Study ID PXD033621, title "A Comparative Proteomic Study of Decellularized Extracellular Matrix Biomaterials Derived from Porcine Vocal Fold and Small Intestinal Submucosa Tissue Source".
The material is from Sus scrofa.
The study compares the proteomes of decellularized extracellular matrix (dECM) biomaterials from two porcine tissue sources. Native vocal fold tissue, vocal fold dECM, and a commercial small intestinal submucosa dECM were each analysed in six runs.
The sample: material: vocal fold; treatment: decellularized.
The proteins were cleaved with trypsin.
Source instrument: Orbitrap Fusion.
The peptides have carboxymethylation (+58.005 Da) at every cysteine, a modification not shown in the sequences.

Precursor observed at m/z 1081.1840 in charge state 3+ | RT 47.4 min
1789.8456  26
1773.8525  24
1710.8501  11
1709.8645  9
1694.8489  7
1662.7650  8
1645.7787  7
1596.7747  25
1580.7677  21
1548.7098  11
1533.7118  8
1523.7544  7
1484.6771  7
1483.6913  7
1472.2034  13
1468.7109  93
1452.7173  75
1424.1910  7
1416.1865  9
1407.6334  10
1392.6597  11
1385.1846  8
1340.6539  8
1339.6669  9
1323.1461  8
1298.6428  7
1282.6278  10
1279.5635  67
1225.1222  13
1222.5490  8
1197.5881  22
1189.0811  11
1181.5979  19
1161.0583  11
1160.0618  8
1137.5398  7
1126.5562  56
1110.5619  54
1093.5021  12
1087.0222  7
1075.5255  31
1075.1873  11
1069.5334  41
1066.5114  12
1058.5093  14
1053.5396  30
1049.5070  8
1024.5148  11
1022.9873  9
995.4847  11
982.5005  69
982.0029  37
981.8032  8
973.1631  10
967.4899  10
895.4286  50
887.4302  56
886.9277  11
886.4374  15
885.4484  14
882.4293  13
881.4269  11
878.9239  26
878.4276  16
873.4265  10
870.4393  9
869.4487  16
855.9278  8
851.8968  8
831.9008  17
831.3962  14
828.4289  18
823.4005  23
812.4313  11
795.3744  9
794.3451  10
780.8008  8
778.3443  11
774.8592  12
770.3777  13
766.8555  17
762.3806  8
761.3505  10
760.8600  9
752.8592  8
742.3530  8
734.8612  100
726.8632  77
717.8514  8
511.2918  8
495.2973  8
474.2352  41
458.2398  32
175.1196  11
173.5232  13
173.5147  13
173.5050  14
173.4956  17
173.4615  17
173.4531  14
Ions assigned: 175.12 [y1 +R] | 474.24 [y4 +P(ox)GE] | 828.43 [y8] | 885.45 [y9 +G] | 1069.53 [y11 +PS] | 1126.56 [y12 +G] | 1197.59 [y13 +A] | 1298.64 [y14 +T] | 1468.71 [y16 +P(ox)G] | 734.86 [y16(2+)] | 770.38 [y17(2+) +A] | 1596.77 [y18 +G] | 1709.86 [y19 +L] | 982.00 [y22(2+) +PGV] | 1472.20 [y32(2+)] | 794.35 [b9] | 1093.50 [b12 +GNK] | 1279.56 [b14 +GE] | 766.86 [b17(2+) +PGV] | 1645.78 [b18 +L] | 823.40 [b18(2+)] | 1773.85 [b20 +GA] | 887.43 [b20(2+)] | 1022.99 [b23(2+) +P(ox)GT] | 1058.51 [b24(2+) +A] | 1087.02 [b25(2+) +G] | 1066.51 [y24-17(2+)] | 878.43 [b20-18(2+)] | 878.92 [b20-17(2+)] | 1049.51 [b24-18(2+)] | 1075.19 [parent-18(3+)] | 1075.53 [parent-17(3+)] | 495.30 [int(PGVLGA)] | 982.50 [y22(2+) isotope]
Proposed peptides:
- GPSGP(ox)P(ox)GPDGNKGEPGVLGAP(ox)GTAGPSGPSGLP(ox)GER | long shot
- GPSGPP(ox)GP(ox)DGNKGEPGVLGAP(ox)GTAGPSGPSGLP(ox)GER | long shot
- GPSGP(ox)P(ox)GPDGNKGEP(ox)GVLGAPGTAGPSGPSGLP(ox)GER | long shot
- GPSGPP(ox)GP(ox)DGNKGEP(ox)GVLGAPGTAGPSGPSGLP(ox)GER | long shot
The doubt is over which residue is modified.
Measured neutral mass: 3240.530 Da